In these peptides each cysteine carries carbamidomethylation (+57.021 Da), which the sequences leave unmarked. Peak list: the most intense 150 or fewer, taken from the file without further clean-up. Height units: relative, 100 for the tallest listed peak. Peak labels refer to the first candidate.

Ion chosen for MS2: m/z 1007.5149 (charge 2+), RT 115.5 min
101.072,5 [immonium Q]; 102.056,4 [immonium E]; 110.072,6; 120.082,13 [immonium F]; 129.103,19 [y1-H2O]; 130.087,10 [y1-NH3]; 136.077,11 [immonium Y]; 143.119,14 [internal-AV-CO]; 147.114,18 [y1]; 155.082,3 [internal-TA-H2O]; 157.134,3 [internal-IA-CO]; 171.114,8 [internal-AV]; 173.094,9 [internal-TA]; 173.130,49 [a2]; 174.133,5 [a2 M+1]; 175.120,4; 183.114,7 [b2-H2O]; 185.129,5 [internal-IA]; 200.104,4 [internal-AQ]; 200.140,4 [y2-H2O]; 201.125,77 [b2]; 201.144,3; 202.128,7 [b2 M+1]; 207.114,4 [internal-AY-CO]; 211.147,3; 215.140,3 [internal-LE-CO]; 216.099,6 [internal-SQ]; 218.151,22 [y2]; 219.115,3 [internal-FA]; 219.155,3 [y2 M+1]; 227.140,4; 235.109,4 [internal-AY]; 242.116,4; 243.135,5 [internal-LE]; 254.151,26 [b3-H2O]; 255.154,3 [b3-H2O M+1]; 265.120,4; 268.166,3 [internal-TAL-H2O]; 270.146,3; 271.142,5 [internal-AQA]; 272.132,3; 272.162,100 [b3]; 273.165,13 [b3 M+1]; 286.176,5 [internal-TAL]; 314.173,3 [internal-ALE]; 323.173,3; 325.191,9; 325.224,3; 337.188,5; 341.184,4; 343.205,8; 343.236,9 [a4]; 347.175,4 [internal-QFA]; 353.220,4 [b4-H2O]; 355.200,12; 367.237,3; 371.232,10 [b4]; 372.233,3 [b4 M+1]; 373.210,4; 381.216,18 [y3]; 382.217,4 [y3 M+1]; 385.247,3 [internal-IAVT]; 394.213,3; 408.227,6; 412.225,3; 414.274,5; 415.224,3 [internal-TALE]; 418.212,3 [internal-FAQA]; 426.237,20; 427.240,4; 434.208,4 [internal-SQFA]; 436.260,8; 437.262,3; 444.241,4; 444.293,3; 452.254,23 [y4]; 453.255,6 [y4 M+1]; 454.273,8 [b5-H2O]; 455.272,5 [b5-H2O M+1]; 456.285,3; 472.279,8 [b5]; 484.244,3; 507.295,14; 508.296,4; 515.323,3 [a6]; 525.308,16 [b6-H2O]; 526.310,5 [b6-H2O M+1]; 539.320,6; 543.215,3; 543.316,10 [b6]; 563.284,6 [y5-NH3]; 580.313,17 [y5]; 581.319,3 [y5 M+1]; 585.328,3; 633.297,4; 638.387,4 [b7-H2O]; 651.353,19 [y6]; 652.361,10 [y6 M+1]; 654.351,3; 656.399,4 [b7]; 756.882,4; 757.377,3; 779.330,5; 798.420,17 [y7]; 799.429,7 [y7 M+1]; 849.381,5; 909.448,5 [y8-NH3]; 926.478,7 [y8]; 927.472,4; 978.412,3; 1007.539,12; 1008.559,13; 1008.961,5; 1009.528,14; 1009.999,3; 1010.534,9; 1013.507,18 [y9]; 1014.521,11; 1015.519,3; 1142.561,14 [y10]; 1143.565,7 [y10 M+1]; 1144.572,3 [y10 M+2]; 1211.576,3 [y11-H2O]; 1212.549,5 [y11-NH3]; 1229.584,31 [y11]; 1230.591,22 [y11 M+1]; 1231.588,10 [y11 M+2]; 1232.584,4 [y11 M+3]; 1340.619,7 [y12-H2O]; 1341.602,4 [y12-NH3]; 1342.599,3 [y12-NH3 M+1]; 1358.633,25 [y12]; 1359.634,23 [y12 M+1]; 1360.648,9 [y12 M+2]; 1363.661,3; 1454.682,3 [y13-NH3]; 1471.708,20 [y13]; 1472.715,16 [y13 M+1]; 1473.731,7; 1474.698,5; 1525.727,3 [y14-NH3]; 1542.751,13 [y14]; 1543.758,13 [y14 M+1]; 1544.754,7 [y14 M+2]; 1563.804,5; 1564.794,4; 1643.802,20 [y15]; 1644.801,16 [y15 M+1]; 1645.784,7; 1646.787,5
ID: SIAVTALESESQFAQAYAK - very high
Modified residues: none; Molecular formula: C89H140N22O31; Precursor mass error: +4.8 ppm; Bonds covered: 17 of 18; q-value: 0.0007; Protein's organism: Candida albicans; Termini: one end was not made by the enzyme; Order not fixed by the main ion series: S1-I2

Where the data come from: The sample is from Candida albicans. Experimental condition: material: isolated mitochondria; extract: FASP trypsin digest. Digestion was done with trypsin. Acquired on LTQ Orbitrap Elite with HCD.